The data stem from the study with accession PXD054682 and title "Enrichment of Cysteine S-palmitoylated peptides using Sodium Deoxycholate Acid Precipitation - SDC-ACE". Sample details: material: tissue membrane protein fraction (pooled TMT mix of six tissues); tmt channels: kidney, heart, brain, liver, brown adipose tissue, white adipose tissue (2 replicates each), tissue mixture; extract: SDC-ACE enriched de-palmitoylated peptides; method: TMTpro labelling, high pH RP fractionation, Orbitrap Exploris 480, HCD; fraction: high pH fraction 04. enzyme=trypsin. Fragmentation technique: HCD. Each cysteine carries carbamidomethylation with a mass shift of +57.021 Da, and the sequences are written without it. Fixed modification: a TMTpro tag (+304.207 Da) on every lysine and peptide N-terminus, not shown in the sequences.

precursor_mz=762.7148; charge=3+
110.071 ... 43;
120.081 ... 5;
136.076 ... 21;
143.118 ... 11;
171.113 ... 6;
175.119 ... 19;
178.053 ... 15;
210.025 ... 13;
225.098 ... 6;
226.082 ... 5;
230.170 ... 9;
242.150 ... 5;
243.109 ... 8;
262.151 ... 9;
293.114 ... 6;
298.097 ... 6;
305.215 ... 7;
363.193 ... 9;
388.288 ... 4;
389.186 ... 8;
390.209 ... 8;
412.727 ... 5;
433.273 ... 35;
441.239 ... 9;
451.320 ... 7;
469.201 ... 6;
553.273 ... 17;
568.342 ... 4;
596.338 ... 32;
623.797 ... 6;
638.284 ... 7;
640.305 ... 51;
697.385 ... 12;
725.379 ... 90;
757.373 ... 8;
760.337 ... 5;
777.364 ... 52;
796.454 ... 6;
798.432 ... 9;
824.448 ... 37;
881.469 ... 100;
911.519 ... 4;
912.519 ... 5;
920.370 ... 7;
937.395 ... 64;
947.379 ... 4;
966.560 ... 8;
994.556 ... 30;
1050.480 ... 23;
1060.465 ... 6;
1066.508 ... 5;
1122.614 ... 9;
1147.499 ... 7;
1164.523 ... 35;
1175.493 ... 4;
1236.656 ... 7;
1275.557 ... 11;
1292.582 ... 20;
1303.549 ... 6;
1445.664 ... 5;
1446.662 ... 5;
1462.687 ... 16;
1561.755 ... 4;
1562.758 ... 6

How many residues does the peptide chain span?
Number of residues: 16.

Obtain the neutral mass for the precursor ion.
Mass (neutral) 2285.123 Da, computed as (m/z − 1.00728) × 3.

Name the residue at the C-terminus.
Arginine, symbol R.

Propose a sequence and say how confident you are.
QYEVGLQNLCHSYQSR - 0.99

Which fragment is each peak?
175.119 = y(1), 262.151 = y(2), 390.209 = y(3), 553.273 = y(4), 640.305 = y(5), 777.364 = y(6), 389.186 = y(6)²⁺, 937.395 = y(7), 469.201 = y(7)²⁺, 1050.480 = y(8), 1164.523 = y(9), 1292.582 = y(10), 1462.687 = y(12), 1561.755 = y(13), 433.273 = b(1), 596.338 = b(2), 725.379 = b(3), 824.448 = b(4), 881.469 = b(5), 994.556 = b(6), 1122.614 = b(7), 1236.656 = b(8), 760.337 = y(6)-NH3, 920.370 = y(7)-NH3, 1147.499 = y(9)-NH3, 1275.557 = y(10)-NH3, 638.284 = y(10)-NH3²⁺, 1445.664 = y(12)-NH3, 568.342 = a(2), 697.385 = a(3), 796.454 = a(4), 966.560 = a(6), 143.118 = internal GL-CO, 171.113 = internal GL, 225.098 = internal HS, 242.150 = internal LQ, 243.109 = internal QN, 293.114 = internal YE, 298.097 = internal CH, 110.071 = imm. H, 136.076 = imm. Y, 305.215 = tag ion, 1446.662 = y(12)-NH3 iso1, 1562.758 = y(13) iso1

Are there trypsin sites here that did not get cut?
The peptide contains none.

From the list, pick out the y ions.
y1, y2, y3, y4, y5, y6, y7, y8, y9, y10, y12 and y13.

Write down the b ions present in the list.
b1, b2, b3, b4, b5, b6, b7 and b8.